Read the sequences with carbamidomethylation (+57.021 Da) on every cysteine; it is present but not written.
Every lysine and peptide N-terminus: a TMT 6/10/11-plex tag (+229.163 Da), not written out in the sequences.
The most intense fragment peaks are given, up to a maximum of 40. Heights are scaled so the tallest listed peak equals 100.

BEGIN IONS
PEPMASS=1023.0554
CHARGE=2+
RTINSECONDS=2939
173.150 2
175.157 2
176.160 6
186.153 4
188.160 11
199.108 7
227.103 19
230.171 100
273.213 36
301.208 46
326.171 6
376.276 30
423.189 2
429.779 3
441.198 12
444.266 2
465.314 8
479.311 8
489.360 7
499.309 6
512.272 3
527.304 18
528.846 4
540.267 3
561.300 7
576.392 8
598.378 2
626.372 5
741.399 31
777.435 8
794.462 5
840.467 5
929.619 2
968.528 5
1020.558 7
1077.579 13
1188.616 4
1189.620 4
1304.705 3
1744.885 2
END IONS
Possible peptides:
  APEVDVQGPEW[Dioxidation]SLK [0.90]
Molecular formula: C86[13C]8H147N19[15N]2O29
Theoretical neutral mass: 2044.0883 Da
Precursor mass error: +3.9 ppm
Backbone bonds with an ion: 11 of 13
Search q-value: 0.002
Organism: Mus musculus
Precursor neutral mass: 2044.096 Da
Residues the ladder does not order: P2-E3, P9-E10
Fragment assignments:
| m/z | ion |
|---|---|
| 376.276 | y1 |
| 489.360 | y2 |
| 576.392 | y3 |
| 794.462 | y4 |
| 1020.558 | y6 |
| 1077.579 | y7 |
| 1304.705 | y9 |
| 1744.885 | y13 |
| 301.208 | b1 |
| 527.304 | b3 |
| 626.372 | b4 |
| 741.399 | b5 |
| 840.467 | b6 |
| 968.528 | b7 |
| 777.435 | y4-NH3 |
| 1188.616 | y8-NH3 |
| 273.213 | a1 |
| 499.309 | a3 |
| 598.378 | a4 |
| 199.108 | PE-CO internal |
| 227.103 | PE internal |
| 326.171 | PEV internal |
| 441.198 | PEVD internal |
| 540.267 | PEVDV internal |
| 230.171 | cleaved tag |
| 1189.620 | y8-NH3 13C |

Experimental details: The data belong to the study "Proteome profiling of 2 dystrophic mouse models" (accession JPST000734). The biological source of the sample is Mus musculus. Recorded for this sample: strain: C57BL/6 background; material: tibialis anterior muscle; health: mixed: healthy and Duchenne muscular dystrophy models; time: 80 weeks of age; multiplexed genotypes: wild type, mdx, mdx52 (3 mice each); fraction: IEF fraction 27. Proteins were proteolysed with trypsin. Run on Q Exactive, fragmented with HCD.